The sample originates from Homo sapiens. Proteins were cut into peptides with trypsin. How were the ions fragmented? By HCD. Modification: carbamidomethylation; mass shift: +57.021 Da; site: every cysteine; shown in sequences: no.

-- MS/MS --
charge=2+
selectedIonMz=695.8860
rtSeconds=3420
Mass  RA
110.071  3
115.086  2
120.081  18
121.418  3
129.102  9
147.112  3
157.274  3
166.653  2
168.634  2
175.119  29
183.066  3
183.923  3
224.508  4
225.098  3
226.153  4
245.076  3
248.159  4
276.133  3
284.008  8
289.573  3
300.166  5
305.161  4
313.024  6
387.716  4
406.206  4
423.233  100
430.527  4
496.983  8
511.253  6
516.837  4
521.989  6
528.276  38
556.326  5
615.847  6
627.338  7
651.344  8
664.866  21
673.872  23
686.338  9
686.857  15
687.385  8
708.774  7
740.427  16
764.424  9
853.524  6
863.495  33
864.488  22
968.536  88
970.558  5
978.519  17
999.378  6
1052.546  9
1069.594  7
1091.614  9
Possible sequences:
1. (ac)-TRIDVLLDTFR, 0.99
Molecular formula: C62H103N17O19 | Calculated mass: 1389.7616 Da | Precursor mass error: -3.0 ppm | Share of listed intensity explained: 65% | Protein's organism: Homo sapiens | Precursor neutral mass: 1389.757 Da
Identified fragments:
y3: 423.233
b8: 968.536
b4: 528.276
y7: 863.495
y1: 175.119
immonium F: 120.081
y8: 978.519
b6: 740.427
y6: 764.424
y9: 1091.614
b9-NH3: 1052.546
y5: 651.344
b5: 627.338
b9: 1069.594
b4-NH3: 511.253
y10-NH3^2: 615.847
b2: 300.166
y3-NH3: 406.206
y2-NH3: 305.161